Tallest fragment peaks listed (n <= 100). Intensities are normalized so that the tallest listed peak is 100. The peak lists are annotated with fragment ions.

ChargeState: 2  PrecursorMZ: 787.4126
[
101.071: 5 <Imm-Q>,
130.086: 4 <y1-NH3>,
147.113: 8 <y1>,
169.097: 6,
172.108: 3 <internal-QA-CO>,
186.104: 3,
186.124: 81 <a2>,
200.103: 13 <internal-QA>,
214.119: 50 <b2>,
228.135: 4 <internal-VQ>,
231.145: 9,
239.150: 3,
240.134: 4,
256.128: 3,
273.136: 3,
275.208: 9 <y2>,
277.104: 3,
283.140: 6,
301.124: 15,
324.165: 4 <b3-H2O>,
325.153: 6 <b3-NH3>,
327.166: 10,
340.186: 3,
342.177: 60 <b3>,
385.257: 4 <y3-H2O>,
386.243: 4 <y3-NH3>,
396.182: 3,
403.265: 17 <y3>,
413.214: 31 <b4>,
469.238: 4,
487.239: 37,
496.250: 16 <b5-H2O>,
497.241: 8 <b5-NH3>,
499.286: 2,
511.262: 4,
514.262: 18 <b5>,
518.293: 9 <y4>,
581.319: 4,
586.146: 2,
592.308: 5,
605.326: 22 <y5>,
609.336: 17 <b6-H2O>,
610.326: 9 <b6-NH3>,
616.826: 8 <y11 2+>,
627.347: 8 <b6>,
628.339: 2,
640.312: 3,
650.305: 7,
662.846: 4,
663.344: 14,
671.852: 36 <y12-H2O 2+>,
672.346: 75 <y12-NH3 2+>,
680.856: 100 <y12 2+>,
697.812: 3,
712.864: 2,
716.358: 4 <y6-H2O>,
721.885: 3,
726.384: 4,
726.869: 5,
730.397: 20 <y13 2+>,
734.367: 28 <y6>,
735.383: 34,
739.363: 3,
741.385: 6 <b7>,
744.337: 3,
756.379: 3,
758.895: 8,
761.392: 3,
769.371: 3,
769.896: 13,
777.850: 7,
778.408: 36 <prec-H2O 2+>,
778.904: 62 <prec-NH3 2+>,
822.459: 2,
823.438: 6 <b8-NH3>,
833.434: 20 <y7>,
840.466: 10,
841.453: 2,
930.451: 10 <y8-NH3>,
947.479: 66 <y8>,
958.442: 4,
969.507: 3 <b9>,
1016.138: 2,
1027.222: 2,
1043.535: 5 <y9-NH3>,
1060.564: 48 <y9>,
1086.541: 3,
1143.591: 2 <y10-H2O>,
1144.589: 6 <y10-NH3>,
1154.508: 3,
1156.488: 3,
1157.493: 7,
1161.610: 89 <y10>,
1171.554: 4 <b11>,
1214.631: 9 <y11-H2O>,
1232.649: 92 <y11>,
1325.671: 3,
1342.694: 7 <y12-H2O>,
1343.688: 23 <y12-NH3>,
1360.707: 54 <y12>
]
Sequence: NVQATLNVESDQKK [0.99]
Modifications: none
Calculated monoisotopic mass: 1572.8107 Da
Precursor mass error: -0.1 ppm
Neutral mass: 1572.811 Da
Order not fixed by the main ion series: none

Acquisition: Sample conditions: run type: standard. Peptides were fragmented with HCD. No biological sample was used; the peptides were synthesised.